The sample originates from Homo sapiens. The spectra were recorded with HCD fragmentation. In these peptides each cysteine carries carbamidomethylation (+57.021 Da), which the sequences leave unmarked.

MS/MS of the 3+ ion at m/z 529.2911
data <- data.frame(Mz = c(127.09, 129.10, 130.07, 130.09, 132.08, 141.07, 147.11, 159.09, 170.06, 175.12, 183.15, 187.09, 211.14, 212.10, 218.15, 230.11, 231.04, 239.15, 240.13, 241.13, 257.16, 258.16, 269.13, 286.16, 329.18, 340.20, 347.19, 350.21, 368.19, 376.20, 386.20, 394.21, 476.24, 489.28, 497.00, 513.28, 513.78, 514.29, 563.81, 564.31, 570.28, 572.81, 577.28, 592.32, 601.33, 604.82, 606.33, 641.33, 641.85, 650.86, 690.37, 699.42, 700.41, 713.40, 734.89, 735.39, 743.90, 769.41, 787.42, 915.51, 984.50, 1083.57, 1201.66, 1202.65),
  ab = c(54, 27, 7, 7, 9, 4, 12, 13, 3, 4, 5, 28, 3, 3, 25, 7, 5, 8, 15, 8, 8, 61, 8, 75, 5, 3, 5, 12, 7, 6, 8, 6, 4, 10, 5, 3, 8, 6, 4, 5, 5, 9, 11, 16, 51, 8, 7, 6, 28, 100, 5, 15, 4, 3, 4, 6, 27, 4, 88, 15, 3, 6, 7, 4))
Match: VWVGTQKPLTEEAK [99%]
Chemical formula: C72H116N18O22
Share of listed intensity explained: 71%
Protein match: E-selectin (SELE, P16581)
Protein positions: 82-95
Protein's organism: Homo sapiens
Peak annotations: [(129.10, "y1-H2O"), (130.09, "y1-NH3"), (147.11, "y1"), (159.09, "imm(W)"), (183.15, "internal PL-CO"), (211.14, "internal PL"), (212.10, "internal TQ-H2O"), (218.15, "y2"), (230.11, "internal TQ"), (257.16, "internal QK"), (258.16, "a2"), (286.16, "b2"), (329.18, "y3-H2O"), (347.19, "y3"), (386.20, "internal VGTQ"), (394.21, "y7²⁺"), (476.24, "y4"), (513.28, "y9-H2O²⁺"), (513.78, "y9-NH3²⁺"), (563.81, "y10-H2O²⁺"), (564.31, "y10-H2O²⁺ isotope"), (570.28, "internal PLTEE"), (572.81, "y10²⁺"), (577.28, "y5"), (592.32, "y11-H2O²⁺"), (601.33, "y11²⁺"), (641.85, "y12-H2O²⁺"), (650.86, "y12²⁺"), (690.37, "y6"), (734.89, "y13-H2O²⁺"), (735.39, "y13-NH3²⁺"), (743.90, "y13²⁺"), (769.41, "y7-H2O"), (787.42, "y7"), (915.51, "y8")]